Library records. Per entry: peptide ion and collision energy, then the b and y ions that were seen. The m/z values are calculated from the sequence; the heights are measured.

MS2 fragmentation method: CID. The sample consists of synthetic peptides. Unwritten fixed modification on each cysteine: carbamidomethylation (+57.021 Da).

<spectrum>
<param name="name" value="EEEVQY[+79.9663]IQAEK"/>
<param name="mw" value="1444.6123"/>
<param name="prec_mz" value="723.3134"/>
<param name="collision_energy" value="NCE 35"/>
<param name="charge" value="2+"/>
<x>259.092 276.155 347.193 388.135 475.251 480.215 487.203 529.750 588.335 594.271 615.262 658.792 831.365 858.292 959.423 971.376 1058.492 1099.434 1170.471 1187.534 1299.514 1316.577</x>
<y>4 8 26 11 37 9 7 42 47 11 7 13 96 7 100 8 28 9 7 7 10 5</y>
<assignment>"b2" "y2" "y3" "b3" "y4" "y7 2+" "b4" "y8 2+" "y5" "y9 2+" "b5" "y10 2+" "y6" "b6" "y7" "b7" "y8" "b8" "b9" "y9" "b10" "y10"</assignment>
</spectrum>

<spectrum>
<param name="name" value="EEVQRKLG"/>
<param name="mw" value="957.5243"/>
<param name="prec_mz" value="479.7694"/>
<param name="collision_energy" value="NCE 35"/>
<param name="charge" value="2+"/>
<x>189.123 259.092 350.727 415.248 442.253 473.319 601.378 700.446 770.416</x>
<y>13 13 73 40 100 13 27 27 27</y>
<assignment>"y2" "b2" "y6 2+" "y7 2+" "b7 2+" "y4" "y5" "y6" "b6"</assignment>
</spectrum>

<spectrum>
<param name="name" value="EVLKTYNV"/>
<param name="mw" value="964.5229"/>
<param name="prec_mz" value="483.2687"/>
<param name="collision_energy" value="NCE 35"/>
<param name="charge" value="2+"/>
<x>229.118 232.129 286.176 342.202 367.708 369.213 395.193 418.747 424.729 470.297 496.240 571.345 624.335 734.408 737.419 836.488 848.451</x>
<y>22 62 2 6 6 32 15 5 62 6 100 2 82 11 52 1 21</y>
<assignment>"b2" "y2" "b5 2+" "b3" "b6 2+" "y6 2+" "y3" "y7 2+" "b7 2+" "b4" "y4" "b5" "y5" "b6" "y6" "y7" "b7"</assignment>
</spectrum>

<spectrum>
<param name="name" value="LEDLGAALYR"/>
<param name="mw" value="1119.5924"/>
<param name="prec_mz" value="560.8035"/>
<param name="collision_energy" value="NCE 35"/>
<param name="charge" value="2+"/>
<x>175.119 243.134 338.182 358.161 451.266 471.245 504.261 522.303 528.266 593.341 599.304 650.362 670.341 763.446 783.425 878.473 946.488 1007.516</x>
<y>2 27 21 33 20 28 2 39 12 23 21 97 15 22 16 100 7 5</y>
<assignment>"y1" "b2" "y2" "b3" "y3" "b4" "y9 2+" "y4" "b5" "y5" "b6" "y6" "b7" "y7" "b8" "y8" "b9" "y9"</assignment>
</spectrum>